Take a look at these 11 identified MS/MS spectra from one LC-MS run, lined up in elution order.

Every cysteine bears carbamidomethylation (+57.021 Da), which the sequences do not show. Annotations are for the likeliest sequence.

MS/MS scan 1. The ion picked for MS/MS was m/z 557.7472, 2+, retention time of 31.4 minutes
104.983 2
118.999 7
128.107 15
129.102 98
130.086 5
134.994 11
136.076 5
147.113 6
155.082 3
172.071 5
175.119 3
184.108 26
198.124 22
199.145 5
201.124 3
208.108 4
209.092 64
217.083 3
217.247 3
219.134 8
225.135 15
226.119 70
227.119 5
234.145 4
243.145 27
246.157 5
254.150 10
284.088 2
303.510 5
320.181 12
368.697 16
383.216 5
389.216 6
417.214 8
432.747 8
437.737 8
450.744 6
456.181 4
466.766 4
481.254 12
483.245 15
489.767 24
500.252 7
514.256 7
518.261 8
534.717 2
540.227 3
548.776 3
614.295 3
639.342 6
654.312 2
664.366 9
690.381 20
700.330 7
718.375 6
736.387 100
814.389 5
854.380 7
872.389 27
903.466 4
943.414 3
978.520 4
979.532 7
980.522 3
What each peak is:
ion	m/z
b2	172.071
y1	175.119
y2	246.157
b3-NH3	284.088
y3	383.216
y4	514.256
y5	700.330
y6	814.389
y7	943.414
Possible peptides:
  GNENWMHAR (0.90)
PTMs: none
Elemental formula: C46H67N17O14S
Error: +2.2 ppm
Bonds covered: 7 of 8

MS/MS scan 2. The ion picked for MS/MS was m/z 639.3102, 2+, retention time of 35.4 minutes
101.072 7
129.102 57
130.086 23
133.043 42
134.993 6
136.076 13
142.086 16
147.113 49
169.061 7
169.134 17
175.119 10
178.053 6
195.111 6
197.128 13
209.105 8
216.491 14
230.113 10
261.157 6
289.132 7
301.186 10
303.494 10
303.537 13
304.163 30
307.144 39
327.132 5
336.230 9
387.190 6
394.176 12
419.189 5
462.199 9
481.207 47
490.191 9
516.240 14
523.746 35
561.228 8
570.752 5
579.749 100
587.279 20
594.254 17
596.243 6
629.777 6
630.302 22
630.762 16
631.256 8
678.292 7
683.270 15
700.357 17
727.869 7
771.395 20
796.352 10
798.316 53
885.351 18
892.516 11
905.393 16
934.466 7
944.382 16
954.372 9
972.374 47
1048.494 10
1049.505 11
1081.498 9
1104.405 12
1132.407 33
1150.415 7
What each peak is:
ion	m/z
a1	101.072
Imm-Y	136.076
y1	175.119
b2	230.113
y2	304.163
b3-NH3	327.132
y3	419.189
b4-NH3	490.191
y4	516.240
b5-NH3	561.228
y5	587.279
precursor-H2O(2+)	630.302
y6	700.357
y7	771.395
y8	934.466
y9	1048.494
y9+i	1049.505
Possible peptides:
  QTNYALAPDER (0.99)
PTMs: none
Elemental formula: C54H84N16O20
Error: +0.8 ppm
Bonds covered: 9 of 10

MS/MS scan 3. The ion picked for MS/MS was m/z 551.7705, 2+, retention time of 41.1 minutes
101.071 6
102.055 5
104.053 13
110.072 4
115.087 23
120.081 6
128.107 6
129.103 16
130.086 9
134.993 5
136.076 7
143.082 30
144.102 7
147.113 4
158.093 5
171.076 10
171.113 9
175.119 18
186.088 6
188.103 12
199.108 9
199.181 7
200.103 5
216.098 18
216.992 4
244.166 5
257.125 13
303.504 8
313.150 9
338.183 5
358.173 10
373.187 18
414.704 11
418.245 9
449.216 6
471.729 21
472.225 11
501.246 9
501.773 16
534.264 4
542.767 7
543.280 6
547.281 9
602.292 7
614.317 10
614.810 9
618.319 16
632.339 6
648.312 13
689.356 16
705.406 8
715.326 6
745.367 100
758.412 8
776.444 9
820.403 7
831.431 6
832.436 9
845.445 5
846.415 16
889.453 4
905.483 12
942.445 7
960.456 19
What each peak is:
ion	m/z
a2	115.087
Imm-F	120.081
Imm-Y	136.076
b2	143.082
y1-NH3	158.093
internal TP-CO	171.113
y1	175.119
internal AN	186.088
internal NT-CO	188.103
internal TP	199.108
internal NT	216.098
b3	257.125
internal NTP	313.150
y2	338.183
b4	358.173
y5(2+)	373.187
y6-H2O(2+)	414.704
y7-H2O(2+)	471.729
y7-NH3(2+)	472.225
y3	501.246
precursor-H2O(2+)	542.767
b6	602.292
y4	648.312
y5	745.367
y6	846.415
y7-H2O	942.445
y7	960.456
Possible peptides:
  AANTPFYYR (0.99)
PTMs: none
Elemental formula: C52H71N13O14
Error: +1.9 ppm
Bonds covered: 7 of 8

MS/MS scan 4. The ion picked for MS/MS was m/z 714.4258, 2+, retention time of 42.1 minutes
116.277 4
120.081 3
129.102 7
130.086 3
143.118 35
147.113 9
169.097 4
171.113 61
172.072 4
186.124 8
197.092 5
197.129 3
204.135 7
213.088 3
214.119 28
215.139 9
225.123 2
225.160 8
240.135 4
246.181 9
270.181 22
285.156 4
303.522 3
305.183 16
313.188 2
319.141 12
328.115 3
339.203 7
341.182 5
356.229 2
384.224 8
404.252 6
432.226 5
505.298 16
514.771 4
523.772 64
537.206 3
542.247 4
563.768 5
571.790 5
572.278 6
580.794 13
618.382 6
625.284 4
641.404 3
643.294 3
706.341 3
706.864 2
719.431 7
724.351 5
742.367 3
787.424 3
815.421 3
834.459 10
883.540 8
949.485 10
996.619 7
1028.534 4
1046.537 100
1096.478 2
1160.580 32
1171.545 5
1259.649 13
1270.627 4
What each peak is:
ion	m/z
Imm-F	120.081
y1-H2O	129.102
y1-NH3	130.086
y1	147.113
b2	172.072
y2	246.181
b3	319.141
b4	432.226
y6	641.404
y9	883.540
y10	996.619
Possible peptides:
  GNFIIGGKPVQAVK (0.90)
PTMs: none
Elemental formula: C66H110N18O17
Error: +5.2 ppm
Bonds covered: 7 of 13

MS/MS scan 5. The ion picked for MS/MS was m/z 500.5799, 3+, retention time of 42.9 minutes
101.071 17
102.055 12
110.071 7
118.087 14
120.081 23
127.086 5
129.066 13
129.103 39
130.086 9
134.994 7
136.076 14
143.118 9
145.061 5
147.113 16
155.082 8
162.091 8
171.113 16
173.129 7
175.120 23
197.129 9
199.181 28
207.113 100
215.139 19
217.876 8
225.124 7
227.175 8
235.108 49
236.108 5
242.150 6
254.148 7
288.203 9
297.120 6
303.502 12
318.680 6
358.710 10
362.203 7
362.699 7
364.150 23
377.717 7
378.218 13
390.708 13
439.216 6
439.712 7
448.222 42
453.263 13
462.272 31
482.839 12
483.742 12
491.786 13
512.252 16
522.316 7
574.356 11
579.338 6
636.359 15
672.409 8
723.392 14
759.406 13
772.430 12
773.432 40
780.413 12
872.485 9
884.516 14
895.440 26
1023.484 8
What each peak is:
ion	m/z
internal GA-CO	101.071
Imm-E	102.055
Imm-H	110.071
Imm-F	120.081
internal GP-CO	127.086
internal GA	129.066
internal LG-CO	143.118
internal GS	145.061
internal GP	155.082
internal LG	171.113
y1	175.120
a2	207.113
b2	235.108
internal LGA	242.150
y2	288.203
y6(2+)	318.680
y7(2+)	362.203
b3	364.150
y8(2+)	390.708
y9-H2O(2+)	439.216
y9-NH3(2+)	439.712
y9(2+)	448.222
y10(2+)	483.742
y11(2+)	512.252
y4	522.316
y5	579.338
y6	636.359
y7	723.392
y8	780.413
y9	895.440
Possible peptides:
  SFELGADGSGGPHLR (0.99)
PTMs: none
Elemental formula: C64H98N20O22
Error: +0.9 ppm
Bonds covered: 12 of 14

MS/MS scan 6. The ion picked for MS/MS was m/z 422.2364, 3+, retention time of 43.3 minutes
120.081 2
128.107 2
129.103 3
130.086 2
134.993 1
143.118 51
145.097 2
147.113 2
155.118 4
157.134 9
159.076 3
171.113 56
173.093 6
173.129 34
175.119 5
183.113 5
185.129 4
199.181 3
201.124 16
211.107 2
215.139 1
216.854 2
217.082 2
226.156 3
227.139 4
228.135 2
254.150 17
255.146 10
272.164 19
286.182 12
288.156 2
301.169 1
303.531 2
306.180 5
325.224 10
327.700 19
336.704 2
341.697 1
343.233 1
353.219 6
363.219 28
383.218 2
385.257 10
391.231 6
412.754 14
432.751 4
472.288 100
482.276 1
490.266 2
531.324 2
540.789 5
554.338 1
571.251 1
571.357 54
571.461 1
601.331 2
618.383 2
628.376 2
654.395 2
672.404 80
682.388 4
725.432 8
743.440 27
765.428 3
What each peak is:
ion	m/z
Imm-F	120.081
a2	157.134
y1	175.119
b2	185.129
y6(2+)	383.218
y7(2+)	432.751
y8(2+)	490.266
y4	531.324
y9(2+)	540.789
y6	765.428
Possible peptides:
  ALTDVSFKVER (0.90)
PTMs: none
Elemental formula: C56H93N15O18
Error: +4.0 ppm
Bonds covered: 6 of 10
Another precursor seems to contribute: VATVSLPR [z=2] - b2 171.113, y3 385.257, y4 472.288, y5 571.357, y6 672.404, y7 743.440

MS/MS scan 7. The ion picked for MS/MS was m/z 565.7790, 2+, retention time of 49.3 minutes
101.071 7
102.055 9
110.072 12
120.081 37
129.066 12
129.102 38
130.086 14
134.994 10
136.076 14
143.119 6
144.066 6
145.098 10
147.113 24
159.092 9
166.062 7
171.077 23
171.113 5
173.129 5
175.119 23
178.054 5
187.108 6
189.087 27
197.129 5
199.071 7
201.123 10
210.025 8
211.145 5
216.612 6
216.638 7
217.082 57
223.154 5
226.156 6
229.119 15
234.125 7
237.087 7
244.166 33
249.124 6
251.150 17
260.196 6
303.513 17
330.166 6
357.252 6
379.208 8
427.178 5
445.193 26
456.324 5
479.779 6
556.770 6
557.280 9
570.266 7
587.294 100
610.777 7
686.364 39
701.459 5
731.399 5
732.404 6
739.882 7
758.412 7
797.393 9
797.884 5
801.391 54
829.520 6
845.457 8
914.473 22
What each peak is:
ion	m/z
Imm-E	102.055
Imm-W	159.092
y1	175.119
a2	189.087
internal VP	197.129
b2-H2O	199.071
internal DI-CO	201.123
b2	217.082
internal DI	229.119
b3	330.166
b4-H2O	427.178
b4	445.193
precursor-H2O(2+)	556.770
y4-NH3	570.266
y4	587.294
y5	686.364
y6	801.391
y7	914.473
Possible peptides:
  TDIDVPWER (0.99)
PTMs: none
Elemental formula: C50H75N13O17
Error: +2.7 ppm
Bonds covered: 5 of 8

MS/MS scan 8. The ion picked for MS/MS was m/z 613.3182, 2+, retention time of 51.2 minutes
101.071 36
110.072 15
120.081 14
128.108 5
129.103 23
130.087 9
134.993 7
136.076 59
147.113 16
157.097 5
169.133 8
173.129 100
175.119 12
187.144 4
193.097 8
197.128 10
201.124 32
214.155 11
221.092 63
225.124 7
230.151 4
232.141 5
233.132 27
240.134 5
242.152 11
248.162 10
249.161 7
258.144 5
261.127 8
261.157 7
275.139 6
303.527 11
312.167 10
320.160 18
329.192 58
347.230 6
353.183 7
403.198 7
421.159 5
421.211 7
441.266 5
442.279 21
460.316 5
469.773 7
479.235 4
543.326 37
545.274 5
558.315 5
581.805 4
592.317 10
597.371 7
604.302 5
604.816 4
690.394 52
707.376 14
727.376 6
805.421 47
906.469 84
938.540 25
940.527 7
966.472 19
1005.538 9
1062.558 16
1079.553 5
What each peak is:
ion	m/z
Imm-F	120.081
internal GV-CO	129.103
Imm-Y	136.076
internal GV	157.097
internal VT-CO	173.129
y1	175.119
a2	193.097
internal VT	201.124
b2	221.092
y2	232.141
internal GVT-H2O	240.134
internal GVT	258.144
y3-NH3	312.167
b3	320.160
y3	329.192
b4-H2O	403.198
b4	421.211
y4	442.279
y5	543.326
y6	690.394
y7	805.421
y8	906.469
y9	1005.538
y10	1062.558
Possible peptides:
  YGVTDFTLPGR (0.99)
PTMs: none
Elemental formula: C56H84N14O17
Error: +6.5 ppm
Bonds covered: 10 of 10

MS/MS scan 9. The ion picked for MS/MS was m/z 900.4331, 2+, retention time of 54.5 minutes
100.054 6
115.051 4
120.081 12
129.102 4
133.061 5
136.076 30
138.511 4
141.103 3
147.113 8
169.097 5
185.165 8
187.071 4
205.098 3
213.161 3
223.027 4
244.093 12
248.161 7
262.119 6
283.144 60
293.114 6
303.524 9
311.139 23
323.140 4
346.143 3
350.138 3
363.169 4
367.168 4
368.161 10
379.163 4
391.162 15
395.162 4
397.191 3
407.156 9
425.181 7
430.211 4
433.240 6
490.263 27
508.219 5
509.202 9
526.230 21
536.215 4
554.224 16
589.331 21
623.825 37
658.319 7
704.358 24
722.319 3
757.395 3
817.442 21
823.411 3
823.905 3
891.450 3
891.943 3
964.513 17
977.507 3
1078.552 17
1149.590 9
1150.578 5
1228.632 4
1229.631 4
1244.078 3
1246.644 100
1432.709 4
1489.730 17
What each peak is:
ion	m/z
internal GG	115.051
Imm-F	120.081
y1-H2O	129.102
Imm-Y	136.076
internal PA-CO	141.103
y1	147.113
internal PA	169.097
internal GE	187.071
internal FG	205.098
internal GGE	244.093
y2	248.161
internal NF	262.119
a2	283.144
b2	311.139
b3	368.161
internal FGGE	391.162
b4	425.181
internal PANF	430.211
y5	433.240
y6	490.263
a5	526.230
b5-H2O	536.215
b5	554.224
y7	589.331
y13(2+)	623.825
internal PANFLD	658.319
y8	704.358
b7	722.319
y9	817.442
y10	964.513
y11	1078.552
y12	1149.590
y13-H2O	1228.632
y13-H2O+i	1229.631
y13	1246.644
y15	1432.709
y16	1489.730
Possible peptides:
  YFGGEPANFLDVGGGATK (0.99)
PTMs: none
Elemental formula: C82H118N20O26
Error: -0.5 ppm
Bonds covered: 14 of 17

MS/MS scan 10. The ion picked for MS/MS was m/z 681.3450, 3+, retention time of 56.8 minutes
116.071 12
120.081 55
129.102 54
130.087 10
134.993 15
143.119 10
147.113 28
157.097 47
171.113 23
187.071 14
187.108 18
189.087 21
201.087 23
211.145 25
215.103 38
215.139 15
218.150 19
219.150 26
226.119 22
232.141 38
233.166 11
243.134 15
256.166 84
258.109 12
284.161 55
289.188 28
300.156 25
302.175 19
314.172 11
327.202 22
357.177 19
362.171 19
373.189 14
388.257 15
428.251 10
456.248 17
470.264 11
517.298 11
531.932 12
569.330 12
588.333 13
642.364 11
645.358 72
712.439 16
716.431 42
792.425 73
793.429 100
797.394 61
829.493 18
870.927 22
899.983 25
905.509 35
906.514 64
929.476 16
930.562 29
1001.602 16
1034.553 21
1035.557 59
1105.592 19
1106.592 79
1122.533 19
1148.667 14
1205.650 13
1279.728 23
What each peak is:
ion	m/z
Imm-F	120.081
b2	189.087
y2	232.141
b3-H2O	284.161
b3	302.175
y14(2+)	797.394
y15(2+)	870.927
y10	1122.533
Possible peptides:
  STIFPQFVGHTFAVYDGR (0.90)
PTMs: none
Elemental formula: C96H136N24O26
Error: +3.6 ppm
Bonds covered: 5 of 17

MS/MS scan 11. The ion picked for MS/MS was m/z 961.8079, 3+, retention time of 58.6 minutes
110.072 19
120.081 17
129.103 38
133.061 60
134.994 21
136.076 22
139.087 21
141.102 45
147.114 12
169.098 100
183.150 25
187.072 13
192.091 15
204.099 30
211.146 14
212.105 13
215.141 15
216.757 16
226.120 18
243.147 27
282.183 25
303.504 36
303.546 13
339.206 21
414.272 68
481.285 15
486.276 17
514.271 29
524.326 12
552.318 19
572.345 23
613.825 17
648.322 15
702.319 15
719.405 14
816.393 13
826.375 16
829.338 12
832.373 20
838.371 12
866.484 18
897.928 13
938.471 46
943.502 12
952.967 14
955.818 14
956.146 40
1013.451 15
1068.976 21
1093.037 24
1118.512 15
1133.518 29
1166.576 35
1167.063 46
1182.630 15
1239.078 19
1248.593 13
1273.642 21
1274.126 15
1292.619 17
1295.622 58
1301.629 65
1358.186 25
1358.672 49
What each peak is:
ion	m/z
Imm-H	110.072
Imm-F	120.081
y1-H2O	129.103
Imm-Y	136.076
a2	141.102
y1	147.114
b2	169.098
internal PI-CO	183.150
internal PI	211.146
b3	282.183
b4	339.206
y4	414.272
a7	524.326
b7	552.318
y6	572.345
b13(2+)	613.825
b14-H2O(2+)	648.322
y7	719.405
y8	866.484
y16(2+)	897.928
precursor-H2O(3+)	955.818
precursor-NH3(3+)	956.146
y20(2+)	1093.037
y21(2+)	1166.576
y25-H2O(2+)	1292.619
y25(2+)	1301.629
y26(2+)	1358.186
Possible peptides:
  APIGGGVFGGLYHSQCTESVFFGTPGLK (0.90)
PTMs: only the fixed ones
Elemental formula: C132H195N33O38S
Error: -1.5 ppm
Bonds covered: 12 of 27

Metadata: Organism(s): Cohnella sp. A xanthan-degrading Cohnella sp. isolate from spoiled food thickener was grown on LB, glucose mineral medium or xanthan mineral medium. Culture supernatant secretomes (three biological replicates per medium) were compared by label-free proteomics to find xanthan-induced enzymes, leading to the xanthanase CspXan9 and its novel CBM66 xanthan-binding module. Sample details: strain: 56 VKM B-36720; genome: JAZDQE000000000; material: culture supernatant (secretome); extract: in-gel tryptic digest. Digestion of the proteins employed trypsin. MS2 spectra: HCD, acquired on Q Exactive HF.